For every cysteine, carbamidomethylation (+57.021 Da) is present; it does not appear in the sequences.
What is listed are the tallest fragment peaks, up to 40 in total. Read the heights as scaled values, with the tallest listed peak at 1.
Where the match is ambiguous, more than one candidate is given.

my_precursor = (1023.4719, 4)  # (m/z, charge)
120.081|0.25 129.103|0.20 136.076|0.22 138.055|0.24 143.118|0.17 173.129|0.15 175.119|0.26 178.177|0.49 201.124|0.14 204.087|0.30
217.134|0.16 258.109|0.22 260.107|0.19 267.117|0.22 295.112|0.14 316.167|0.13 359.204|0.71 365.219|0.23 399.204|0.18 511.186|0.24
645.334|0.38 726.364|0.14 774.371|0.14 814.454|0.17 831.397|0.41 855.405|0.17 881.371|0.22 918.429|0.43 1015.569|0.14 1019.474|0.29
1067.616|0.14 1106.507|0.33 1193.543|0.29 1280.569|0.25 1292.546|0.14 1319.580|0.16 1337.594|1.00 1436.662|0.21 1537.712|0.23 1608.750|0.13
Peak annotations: 120.08 is imm. F, 136.08 is imm. Y, 173.13 is internal-TV-CO, 175.12 is y1+, 201.12 is internal-TV, 258.11 is internal-QE, 267.12 is a2+, 295.11 is b2+, 316.17 is internal-PFA, 359.20 is y3+, 511.19 is b4+, 645.33 is y6+, 774.37 is y7+, 831.40 is y8+, 881.37 is b7+, 918.43 is y9+, 1019.47 is y10+, 1106.51 is y11+, 1193.54 is y12+, 1280.57 is y13+, 1337.59 is y14+, 1436.66 is y15+, 1537.71 is y16+, 1608.75 is y17+
Peptide: MYTDIQEPMLNAAQEQFGGNPFATVGSSSTSGEGTQPSR
P(correct): 90%
Formula: C172H264N48O64S2
Share of listed intensity explained: 68%
Bond coverage: 17 of 38
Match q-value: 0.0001
Source protein: Ubiquilin-2 (Ubqln2, Q9QZM0)
Protein positions: 282-320
Protein's organism: Mus musculus
Precursor neutral mass: 4089.858 Da

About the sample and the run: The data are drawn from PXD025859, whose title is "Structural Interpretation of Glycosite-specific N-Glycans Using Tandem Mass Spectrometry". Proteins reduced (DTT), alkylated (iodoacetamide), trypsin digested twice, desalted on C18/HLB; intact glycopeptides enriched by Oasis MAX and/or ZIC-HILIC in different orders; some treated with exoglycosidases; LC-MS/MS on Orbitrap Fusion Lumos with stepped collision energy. Conditions of this sample: organism: Mus musculus; material: brain; treatment: untreated; extract: MAX glycopeptide enrichment. The digesting enzyme was trypsin. The measurements used Orbitrap Fusion Lumos as the mass spectrometer and HCD for fragmentation.